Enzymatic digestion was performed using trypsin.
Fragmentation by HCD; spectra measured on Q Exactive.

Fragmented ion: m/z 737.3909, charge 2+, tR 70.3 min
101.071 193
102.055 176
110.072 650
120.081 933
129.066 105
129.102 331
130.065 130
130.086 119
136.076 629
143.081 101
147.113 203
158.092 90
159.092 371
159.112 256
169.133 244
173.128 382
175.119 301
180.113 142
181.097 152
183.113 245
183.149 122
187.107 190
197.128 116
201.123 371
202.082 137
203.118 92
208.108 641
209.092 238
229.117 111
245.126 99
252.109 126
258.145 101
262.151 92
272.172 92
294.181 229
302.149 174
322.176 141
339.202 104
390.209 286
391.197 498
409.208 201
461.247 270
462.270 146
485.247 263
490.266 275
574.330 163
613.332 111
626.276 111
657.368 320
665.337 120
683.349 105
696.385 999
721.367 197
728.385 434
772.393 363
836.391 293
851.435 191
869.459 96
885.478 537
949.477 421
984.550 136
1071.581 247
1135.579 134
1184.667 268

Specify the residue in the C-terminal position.
Arginine, written R.

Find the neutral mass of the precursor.
Result 1472.767 Da; calc: (m/z − 1.00728) × 2.

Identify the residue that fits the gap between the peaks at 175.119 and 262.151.
The interval measures 87.032 and matches serine (S), residue mass 87.032.

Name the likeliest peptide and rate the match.
QPISVLDM(+15.99)LAGASR, 0.99

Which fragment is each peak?
101.07 a1; 158.09 y1-NH3; 175.12 y1; 208.11 b2-H2O; 209.09 b2-NH3; 245.13 y2-NH3; 262.15 y2; 322.18 b3-NH3; 339.20 b3; 390.21 y4; 409.21 b4-NH3; 461.25 y5; 574.33 y6; 657.37 y7-CH4SO; 721.37 y7; 728.39 p-H2O++; 772.39 y8-CH4SO; 836.39 y8; 885.48 y9-CH4SO; 949.48 y9; 984.55 y10-CH4SO; 1071.58 y11-CH4SO; 1135.58 y11; 1184.67 y12-CH4SO